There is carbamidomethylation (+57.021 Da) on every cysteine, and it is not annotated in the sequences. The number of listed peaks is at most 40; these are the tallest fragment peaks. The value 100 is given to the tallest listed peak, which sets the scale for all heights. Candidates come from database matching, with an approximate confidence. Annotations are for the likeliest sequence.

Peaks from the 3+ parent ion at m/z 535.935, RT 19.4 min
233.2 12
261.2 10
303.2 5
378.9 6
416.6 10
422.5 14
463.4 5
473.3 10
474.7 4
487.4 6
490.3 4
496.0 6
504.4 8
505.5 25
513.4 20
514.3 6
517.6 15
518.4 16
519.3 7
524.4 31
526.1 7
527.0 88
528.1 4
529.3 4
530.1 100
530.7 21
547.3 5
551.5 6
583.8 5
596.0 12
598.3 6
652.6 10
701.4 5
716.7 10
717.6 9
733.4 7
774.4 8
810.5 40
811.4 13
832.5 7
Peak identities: 303.2 y2; 487.4 y4; 774.4 y7; 547.3 b5; 733.4 b7; 832.5 b8; 496.0 b10(2+); 596.0 b12(2+); 652.6 b13(2+); 716.7 b14(2+); 529.3 b5-H2O; 551.5 b11-H2O(2+); 416.6 y3 or b8(2+); 530.1 parent-H2O(3+)
Putative IDs:
1. ISM(ox)QADAVGTEALQR (prob. 0.99)
PTMs: oxidation on M3; Elemental formula: C65H112N20O25S; Observed mass: 1604.783 Da; Order taken from the database: I1-A5, D6-A7, G9-T10

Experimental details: Sample source (organism): Equus caballus. Tissue homogenized in RIPA buffer, SDS-PAGE, gel bands excised, in-gel trypsin digestion; nanoLC on PepMap C18 with a 60 min gradient, Orbitrap Fusion positive mode, DDA with CID ion-trap MS/MS. The protein sample was treated with trypsin for digestion. Recorded on Orbitrap Fusion. Fragment tolerance: 0.5 m/z.